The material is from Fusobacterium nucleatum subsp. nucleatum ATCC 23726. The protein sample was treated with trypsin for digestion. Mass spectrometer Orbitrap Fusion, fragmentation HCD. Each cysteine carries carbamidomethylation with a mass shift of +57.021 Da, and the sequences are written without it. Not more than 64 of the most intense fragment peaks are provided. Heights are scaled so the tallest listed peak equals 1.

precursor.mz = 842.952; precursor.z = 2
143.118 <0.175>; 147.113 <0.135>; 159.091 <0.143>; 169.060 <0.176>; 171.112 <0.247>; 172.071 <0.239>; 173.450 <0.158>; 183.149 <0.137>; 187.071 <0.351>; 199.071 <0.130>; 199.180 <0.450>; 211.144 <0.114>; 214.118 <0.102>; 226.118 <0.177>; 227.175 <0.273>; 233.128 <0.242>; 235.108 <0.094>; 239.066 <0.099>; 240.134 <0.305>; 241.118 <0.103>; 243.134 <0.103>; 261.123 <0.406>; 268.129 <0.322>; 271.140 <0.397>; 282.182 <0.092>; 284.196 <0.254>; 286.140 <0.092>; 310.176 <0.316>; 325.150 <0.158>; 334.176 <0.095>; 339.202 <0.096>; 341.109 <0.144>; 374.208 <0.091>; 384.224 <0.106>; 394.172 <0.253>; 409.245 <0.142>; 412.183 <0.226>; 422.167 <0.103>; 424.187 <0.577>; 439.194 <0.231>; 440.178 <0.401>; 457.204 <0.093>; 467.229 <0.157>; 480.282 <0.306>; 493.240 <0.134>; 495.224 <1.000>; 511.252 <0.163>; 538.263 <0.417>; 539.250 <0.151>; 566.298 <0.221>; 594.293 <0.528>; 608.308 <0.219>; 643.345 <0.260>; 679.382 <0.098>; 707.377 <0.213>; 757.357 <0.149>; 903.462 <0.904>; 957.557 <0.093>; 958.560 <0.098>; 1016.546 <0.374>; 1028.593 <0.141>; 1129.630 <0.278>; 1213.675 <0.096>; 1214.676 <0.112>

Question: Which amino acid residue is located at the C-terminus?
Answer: Residue: lysine (K).

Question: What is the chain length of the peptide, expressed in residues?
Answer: Peptide length = 15 residues.

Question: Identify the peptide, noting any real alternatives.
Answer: EGVGNVILPYYAVYK
Posterior probability: 99%

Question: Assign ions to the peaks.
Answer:
147.11 y1
310.18 y2
409.25 y3
480.28 y4
643.35 y5
903.46 y7
1016.55 y8
1129.63 y9
187.07 b2
286.14 b3
457.20 b5
169.06 b2-H2O
268.13 b3-H2O
325.15 b4-H2O
439.19 b5-H2O
440.18 b5-NH3
538.26 b6-H2O
539.25 b6-NH3
214.12 int(GVG)
271.14 int(VGN)
334.18 int(YAV)
374.21 int(LPY)
384.22 int(GNVI)
424.19 int(PYY)
495.22 int(PYYA)
594.29 int(PYYAV)
757.36 int(PYYAVY)

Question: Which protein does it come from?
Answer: Transcriptional regulator, LysR family (HMPREF0397_1536, D5REA1), residues 235 to 249.

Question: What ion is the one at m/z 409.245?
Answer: The identity of the m/z 409.245 peak is y3: the last 3 residues (VYK), charge 1+.